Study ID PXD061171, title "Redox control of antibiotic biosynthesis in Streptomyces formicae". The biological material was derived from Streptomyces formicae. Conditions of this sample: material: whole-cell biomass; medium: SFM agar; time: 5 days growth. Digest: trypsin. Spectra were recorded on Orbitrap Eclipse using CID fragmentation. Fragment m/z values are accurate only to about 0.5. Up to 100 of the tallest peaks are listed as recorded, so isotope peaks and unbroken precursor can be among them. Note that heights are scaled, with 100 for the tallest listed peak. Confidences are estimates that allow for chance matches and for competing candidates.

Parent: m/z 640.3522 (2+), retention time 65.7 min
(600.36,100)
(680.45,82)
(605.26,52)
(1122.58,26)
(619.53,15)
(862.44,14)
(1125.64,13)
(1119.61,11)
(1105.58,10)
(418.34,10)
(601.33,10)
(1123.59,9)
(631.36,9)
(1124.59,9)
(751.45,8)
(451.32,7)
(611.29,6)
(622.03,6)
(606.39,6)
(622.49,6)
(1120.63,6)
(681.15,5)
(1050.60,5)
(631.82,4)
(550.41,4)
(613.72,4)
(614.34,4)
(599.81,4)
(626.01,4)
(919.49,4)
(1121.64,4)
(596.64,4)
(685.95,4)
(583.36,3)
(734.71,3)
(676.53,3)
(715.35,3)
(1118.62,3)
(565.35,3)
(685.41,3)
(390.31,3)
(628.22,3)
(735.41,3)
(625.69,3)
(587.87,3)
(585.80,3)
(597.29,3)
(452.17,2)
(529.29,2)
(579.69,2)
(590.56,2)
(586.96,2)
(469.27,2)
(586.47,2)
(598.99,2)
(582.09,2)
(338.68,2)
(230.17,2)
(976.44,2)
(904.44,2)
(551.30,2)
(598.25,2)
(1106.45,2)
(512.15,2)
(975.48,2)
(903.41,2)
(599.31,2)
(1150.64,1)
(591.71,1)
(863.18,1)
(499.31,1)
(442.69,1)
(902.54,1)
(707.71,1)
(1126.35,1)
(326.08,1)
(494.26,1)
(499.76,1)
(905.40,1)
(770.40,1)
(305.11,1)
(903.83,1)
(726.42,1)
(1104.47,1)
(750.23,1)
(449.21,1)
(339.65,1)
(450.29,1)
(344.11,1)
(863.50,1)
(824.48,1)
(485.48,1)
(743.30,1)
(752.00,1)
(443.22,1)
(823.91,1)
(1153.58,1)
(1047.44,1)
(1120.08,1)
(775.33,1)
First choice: (tmtpro)-LFDAPAGER, 0.99
Modified residues: a TMTpro tag on the N-terminus
Chemical formula: C51[13C]7H91N13[15N]2O17
Calculated monoisotopic mass: 1278.6893 Da
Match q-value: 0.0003
Protein match: RecB family exonuclease (KY5_1455, A0A291Q4P4)
Position in protein: 61-69
Organism: Streptomyces formicae
Measured neutral mass: 1278.690 Da
Stretches of unproven order: P5-A6, G7-E8
What each peak is:
m/z 529.29: y5
m/z 600.36: y6
m/z 715.35: y7
m/z 862.44: y8
m/z 418.34: b1
m/z 565.35: b2
m/z 680.45: b3
m/z 751.45: b4
m/z 919.49: b6
m/z 1105.58: b8
m/z 583.36: y6-NH3
m/z 390.31: a1
m/z 631.36: precursor-H2O²⁺
m/z 601.33: y6 isotope
m/z 1106.45: b8 isotope